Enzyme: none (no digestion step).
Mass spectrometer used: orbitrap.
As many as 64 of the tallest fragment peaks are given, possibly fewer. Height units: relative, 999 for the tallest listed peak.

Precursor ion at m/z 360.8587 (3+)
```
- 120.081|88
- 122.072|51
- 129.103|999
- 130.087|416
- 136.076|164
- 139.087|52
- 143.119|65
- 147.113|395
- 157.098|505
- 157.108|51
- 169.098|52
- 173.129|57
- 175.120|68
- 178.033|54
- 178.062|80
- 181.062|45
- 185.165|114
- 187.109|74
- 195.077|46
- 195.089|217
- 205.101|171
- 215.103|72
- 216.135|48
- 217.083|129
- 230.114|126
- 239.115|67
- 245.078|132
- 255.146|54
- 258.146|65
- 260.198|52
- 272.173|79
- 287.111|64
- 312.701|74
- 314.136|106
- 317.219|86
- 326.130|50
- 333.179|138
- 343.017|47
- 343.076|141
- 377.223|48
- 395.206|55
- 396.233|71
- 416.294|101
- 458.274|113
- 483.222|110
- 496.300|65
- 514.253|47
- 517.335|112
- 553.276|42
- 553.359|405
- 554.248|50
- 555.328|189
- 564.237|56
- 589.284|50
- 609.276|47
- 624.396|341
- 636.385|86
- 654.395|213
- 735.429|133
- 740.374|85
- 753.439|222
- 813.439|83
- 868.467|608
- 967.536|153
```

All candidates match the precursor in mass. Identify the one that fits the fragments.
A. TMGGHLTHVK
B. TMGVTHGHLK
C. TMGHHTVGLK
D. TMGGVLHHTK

Answer: C

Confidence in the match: very high, 99%
Annotated peaks:
* 129.10 = y1-H2O
* 130.09 = y1-NH3
* 147.11 = y1
* 205.10 = a2
* 258.15 = int. TVG
* 260.20 = y2
* 317.22 = y3
* 326.13 = int. MGH
* 395.21 = int. HTVG
* 396.23 = y7^2
* 416.29 = y4
* 517.34 = y5
* 564.24 = b5
* 636.39 = y6-H2O
* 654.40 = y6